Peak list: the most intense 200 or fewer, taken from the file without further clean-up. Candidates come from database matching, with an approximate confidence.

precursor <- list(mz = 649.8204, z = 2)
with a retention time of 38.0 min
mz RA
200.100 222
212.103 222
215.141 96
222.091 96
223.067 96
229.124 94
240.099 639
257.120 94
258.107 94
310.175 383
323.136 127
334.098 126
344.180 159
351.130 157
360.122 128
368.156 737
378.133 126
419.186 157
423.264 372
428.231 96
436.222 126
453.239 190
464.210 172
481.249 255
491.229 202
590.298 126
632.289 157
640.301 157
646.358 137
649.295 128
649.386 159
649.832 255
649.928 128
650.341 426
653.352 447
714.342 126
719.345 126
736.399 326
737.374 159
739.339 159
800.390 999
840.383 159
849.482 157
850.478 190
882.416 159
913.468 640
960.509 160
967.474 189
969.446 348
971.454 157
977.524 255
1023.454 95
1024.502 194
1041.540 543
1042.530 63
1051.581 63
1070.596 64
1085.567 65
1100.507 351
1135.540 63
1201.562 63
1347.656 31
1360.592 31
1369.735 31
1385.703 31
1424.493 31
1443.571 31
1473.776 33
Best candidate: EQQIM[Oxidation]TELYK
Confidence: very high
Modified residues: oxidation on M5
Formula: C56H91N13O20S
Calculated mass: 1297.6224 Da
Precursor mass error: +3.0 ppm
Matched intensity: 44%
Bond coverage: 6 of 9
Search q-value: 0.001
Annotated peaks: 310.175: y2; 423.264: y3; 653.352: y5; 800.390: y6; 913.468: y7; 1041.540: y8; 258.107: b2; 1024.502: y8-NH3; 240.099: b2-H2O; 368.156: b3-H2O; 481.249: b4-H2O; 971.454: b8-H2O; 344.180: internal-TEL; 360.122: internal-M[Oxidation]TE-H2O; 378.133: internal-M[Oxidation]TE

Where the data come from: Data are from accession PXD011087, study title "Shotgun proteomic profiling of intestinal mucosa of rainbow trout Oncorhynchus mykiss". The specimen is from Oncorhynchus mykiss. Sample conditions: material: posterior intestinal mucosa; treatment: Yersinia ruckeri biotype 2 (A7959-11) bath exposure; time: 3 days post exposure; extract: FASP tryptic digest. The sample was digested using trypsin. These spectra were measured on TripleTOF 5600.